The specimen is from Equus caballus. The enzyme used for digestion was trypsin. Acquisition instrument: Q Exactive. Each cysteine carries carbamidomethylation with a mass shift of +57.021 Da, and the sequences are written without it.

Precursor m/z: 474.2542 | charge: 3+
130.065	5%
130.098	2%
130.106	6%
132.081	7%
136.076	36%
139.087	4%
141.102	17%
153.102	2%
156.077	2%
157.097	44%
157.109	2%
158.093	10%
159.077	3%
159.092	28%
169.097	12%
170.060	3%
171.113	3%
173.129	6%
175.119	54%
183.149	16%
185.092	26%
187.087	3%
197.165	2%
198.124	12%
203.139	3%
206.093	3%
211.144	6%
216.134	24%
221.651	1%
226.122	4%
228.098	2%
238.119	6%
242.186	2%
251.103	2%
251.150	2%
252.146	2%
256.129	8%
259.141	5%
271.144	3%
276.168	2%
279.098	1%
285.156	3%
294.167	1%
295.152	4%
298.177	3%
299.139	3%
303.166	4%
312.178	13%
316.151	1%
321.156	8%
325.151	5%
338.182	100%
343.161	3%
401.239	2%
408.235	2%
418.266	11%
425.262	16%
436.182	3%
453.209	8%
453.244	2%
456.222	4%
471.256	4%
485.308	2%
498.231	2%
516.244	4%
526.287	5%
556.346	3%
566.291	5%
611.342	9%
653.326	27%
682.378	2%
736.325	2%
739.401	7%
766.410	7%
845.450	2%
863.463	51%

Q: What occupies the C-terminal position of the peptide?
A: Arginine (R)

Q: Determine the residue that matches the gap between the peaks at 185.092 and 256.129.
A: For a gap of 71.037, the match is alanine (A), with residue mass 71.037.

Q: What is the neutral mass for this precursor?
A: Subtract 1.00728 from the m/z and multiply the result by 3: 1419.741 Da.

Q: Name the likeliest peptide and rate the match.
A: SPASSKPISIDYR 99%

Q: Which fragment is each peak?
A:
- y2, 338.182
- y1, 175.119
- y7, 863.463
- a2, 157.097
- Y immonium, 136.076
- y5, 653.326
- b2, 185.092
- internal-SK, 216.134
- internal-PA-CO, 141.102
- internal-PI-CO, 183.149
- internal-PA, 169.097
- internal-SK-H2O, 198.124
- y1-NH3, 158.093
- b3, 256.129
- y2-NH3, 321.156
- y3, 453.209
- y6, 766.410
- internal-PI, 211.144
- b3-H2O, 238.119
- b4-H2O, 325.151
- internal-PISID, 526.287
- y4, 566.291
- internal-PASSK, 471.256
- internal-SSK, 303.166
- internal-PIS, 298.177
- internal-SSK-H2O, 285.156
- b4, 343.161
- y3-NH3, 436.182
- internal-AS, 159.077
- internal-DY-CO, 251.103
- y7-H2O, 845.450
- y1-H2O, 157.109
- internal-SID, 316.151
- internal-DY, 279.098

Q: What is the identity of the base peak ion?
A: The ion at m/z 338.182 is y2, corresponding to the last 2 residues (YR), charge 1+.

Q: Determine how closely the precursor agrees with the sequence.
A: Using the theoretical m/z of 474.2525, one obtains an error of +3.5 ppm.

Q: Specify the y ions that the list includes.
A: y1, y2, y3, y4, y5, y6 and y7.

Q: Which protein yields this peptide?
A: Fibronectin (FN1, Q28377), residues 1618 to 1630.